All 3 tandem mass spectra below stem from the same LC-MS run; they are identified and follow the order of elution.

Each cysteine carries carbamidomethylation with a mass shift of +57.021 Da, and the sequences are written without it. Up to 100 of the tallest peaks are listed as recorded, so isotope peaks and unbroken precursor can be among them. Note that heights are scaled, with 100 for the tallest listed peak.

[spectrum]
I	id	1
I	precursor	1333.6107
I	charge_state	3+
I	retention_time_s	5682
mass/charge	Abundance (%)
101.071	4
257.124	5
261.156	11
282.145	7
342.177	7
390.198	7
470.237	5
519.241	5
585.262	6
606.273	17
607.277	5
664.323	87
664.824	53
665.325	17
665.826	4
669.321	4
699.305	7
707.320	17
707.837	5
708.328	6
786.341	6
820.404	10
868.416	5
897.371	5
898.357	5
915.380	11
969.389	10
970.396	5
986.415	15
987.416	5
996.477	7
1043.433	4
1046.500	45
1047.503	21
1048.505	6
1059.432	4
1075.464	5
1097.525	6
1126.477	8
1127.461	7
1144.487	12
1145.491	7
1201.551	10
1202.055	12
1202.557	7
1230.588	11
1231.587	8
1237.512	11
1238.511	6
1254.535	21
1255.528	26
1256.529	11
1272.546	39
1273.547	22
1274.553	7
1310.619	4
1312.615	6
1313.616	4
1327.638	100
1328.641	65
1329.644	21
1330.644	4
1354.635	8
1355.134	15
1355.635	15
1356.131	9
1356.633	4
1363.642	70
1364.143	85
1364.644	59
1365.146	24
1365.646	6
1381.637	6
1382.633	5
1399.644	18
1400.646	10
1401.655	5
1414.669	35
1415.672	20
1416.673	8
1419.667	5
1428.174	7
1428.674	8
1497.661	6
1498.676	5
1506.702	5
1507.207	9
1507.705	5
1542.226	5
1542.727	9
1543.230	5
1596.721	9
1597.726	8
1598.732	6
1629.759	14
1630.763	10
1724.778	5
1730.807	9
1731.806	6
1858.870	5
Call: NVQQDNSEAGTQPQVQTDAQQTSQSPPSPELTSEENK at M+1
Posterior probability: 90%
Peak labels: Q immonium (101.071); internal QQ (257.124); y2 (261.156); internal SPP (282.145); b3 (342.177); y3 (390.198); b4 (470.237); y4 (519.241); b5 (585.262); y5 (606.273); y5 isotope (607.277); y12^2 (664.323); y12^2 isotope (664.824); y12^2 2nd isotope (665.325); y12^2 3rd isotope (665.826); internal PQVQTD (669.321); b6 (699.305); y6 (707.320); y13^2 (707.837); y6 isotope (708.328); b7 (786.341); y7 (820.404); b8-18 (897.371); b8-17 (898.357); b8 (915.380); b9-17 (969.389); b9-17 isotope (970.396); b9 (986.415); b9 isotope (987.416); b10 (1043.433); y9 (1046.500); y9 isotope (1047.503); y9 2nd isotope (1048.505); b11-18 (1126.477); b11-17 (1127.461); b11 (1144.487); b11 isotope (1145.491); y22^2 (1201.551); y22^2 isotope (1202.055); y22^2 2nd isotope (1202.557); y11 (1230.588); y11 isotope (1231.587); b12-18 (1254.535); b12-17 (1255.528); b12-17 isotope (1256.529); b12 (1272.546); b12 isotope (1273.547); b12 2nd isotope (1274.553); y12-17 (1310.619); y12 (1327.638); y12 isotope (1328.641); y12 2nd isotope (1329.644); y12 3rd isotope (1330.644); y25-18^2 (1354.635); y25-18^2 isotope (1355.134); y25-18^2 2nd isotope (1355.635); y25-18^2 3rd isotope (1356.131); y25^2 (1363.642); y25^2 isotope (1364.143); y25^2 2nd isotope (1364.644); y25^2 3rd isotope (1365.146); y13 (1414.669); y13 isotope (1415.672); y13 2nd isotope (1416.673); b14 (1497.661); b14 isotope (1498.676); y28^2 (1506.702); y28^2 isotope (1507.207); y28^2 2nd isotope (1507.705); y29^2 (1542.226); y29^2 isotope (1542.727); y29^2 2nd isotope (1543.230); b15 (1596.721); b15 isotope (1597.726); b15 2nd isotope (1598.732); y15 (1629.759); y15 isotope (1630.763); b16 (1724.778); y16 (1730.807); y16 isotope (1731.806); y17 (1858.870)

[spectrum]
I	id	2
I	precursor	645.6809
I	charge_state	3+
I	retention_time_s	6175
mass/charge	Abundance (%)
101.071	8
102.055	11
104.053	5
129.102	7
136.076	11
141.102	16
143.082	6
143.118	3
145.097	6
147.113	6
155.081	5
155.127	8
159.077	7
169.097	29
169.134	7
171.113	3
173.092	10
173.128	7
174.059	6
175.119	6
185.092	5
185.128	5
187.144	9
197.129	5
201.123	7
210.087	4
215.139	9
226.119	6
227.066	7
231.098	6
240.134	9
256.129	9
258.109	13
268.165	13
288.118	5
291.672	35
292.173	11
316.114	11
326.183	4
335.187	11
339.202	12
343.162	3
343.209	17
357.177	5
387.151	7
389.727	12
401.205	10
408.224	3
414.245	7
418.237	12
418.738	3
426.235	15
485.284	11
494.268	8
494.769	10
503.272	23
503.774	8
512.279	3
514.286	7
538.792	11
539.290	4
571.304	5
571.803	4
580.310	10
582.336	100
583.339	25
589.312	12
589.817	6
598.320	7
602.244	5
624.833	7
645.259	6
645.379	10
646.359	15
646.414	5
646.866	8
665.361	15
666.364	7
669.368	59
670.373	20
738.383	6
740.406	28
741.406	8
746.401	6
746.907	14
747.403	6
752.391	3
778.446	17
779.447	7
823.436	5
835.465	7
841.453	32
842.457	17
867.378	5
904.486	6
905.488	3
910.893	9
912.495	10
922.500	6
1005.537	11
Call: APVASPAALGSTATASPAAPAR
Posterior probability: 99%
Peak labels: a2 (141.102); internal AA (143.082); internal VA-28 (143.118); internal TA-28 (145.097); internal TA-18 (155.081); internal AS (159.077); b2 (169.097); internal PV-28 (169.134); internal VA (171.113); internal TA (173.092); y1 (175.119); internal SP (185.092); internal AL (185.128); internal PV (197.129); internal PAA (240.134); internal ASP (256.129); b3 (268.165); y6^2 (291.672); y6^2 isotope (292.173); y3-17 (326.183); y7^2 (335.187); b4 (339.202); y3 (343.209); internal TASP (357.177); b5-18 (408.224); y4 (414.245); b5 (426.235); y5 (485.284); y6 (582.336); y6 isotope (583.339); b8 (665.361); b8 isotope (666.364); y7 (669.368); y7 isotope (670.373); y8 (740.406); y8 isotope (741.406); y17-18^2 (746.401); b9 (778.446); b9 isotope (779.447); y9-18 (823.436); b10 (835.465); y9 (841.453); y9 isotope (842.457); b11-18 (904.486); b11-18 isotope (905.488); y10 (912.495); b11 (922.500); b12-18 (1005.537)

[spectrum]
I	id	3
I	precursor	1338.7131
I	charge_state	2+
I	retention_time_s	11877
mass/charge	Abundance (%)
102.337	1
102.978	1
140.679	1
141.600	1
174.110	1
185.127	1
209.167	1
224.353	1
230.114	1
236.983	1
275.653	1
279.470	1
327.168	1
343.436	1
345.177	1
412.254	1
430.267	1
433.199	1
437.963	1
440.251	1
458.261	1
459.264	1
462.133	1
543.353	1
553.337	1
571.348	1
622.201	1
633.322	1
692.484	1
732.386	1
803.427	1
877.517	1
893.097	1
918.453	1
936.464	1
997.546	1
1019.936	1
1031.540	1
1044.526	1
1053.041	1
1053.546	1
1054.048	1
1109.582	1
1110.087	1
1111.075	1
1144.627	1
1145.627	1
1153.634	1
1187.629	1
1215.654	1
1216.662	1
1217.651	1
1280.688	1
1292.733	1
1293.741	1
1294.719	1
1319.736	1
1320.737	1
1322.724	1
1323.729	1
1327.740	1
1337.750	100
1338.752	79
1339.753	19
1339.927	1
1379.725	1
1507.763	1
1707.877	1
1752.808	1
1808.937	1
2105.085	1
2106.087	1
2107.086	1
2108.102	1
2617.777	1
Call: SLSGLLPAQTSLEYALLDAVTQQEK at M+1
Posterior probability: 90%
Peak labels: internal AL (185.127); internal QT (230.114); b4-18 (327.168); b4 (345.177); a5 (430.267); b5-18 (440.251); b5 (458.261); b5 isotope (459.264); a6 (543.353); b6-18 (553.337); b6 (571.348); y5 (633.322); y6 (732.386); y7 (803.427); y8 (918.453); y9 (1031.540); y19-17^2 (1044.526); y19^2 (1053.041); y19^2 isotope (1053.546); y19^2 2nd isotope (1054.048); y20^2 (1109.582); y20^2 isotope (1110.087); y10 (1144.627); y10 isotope (1145.627); y11 (1215.654); y11 isotope (1216.662); b13-17 (1280.688); y13 (1507.763); y15 (1707.877); y16 (1808.937); y19 (2105.085); y19 isotope (2106.087); y19 2nd isotope (2107.086); y19 3rd isotope (2108.102)

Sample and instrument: Species of origin: Homo sapiens. Conditions of this sample: material: cells; strain: 143B.TK- and its rho0 derivative (mixed); method: SILAC labelling, Q Exactive; silac mix: rho0 cells versus parental 143B.TK- cells. The enzyme used for digestion was trypsin. Fragmentation used: HCD.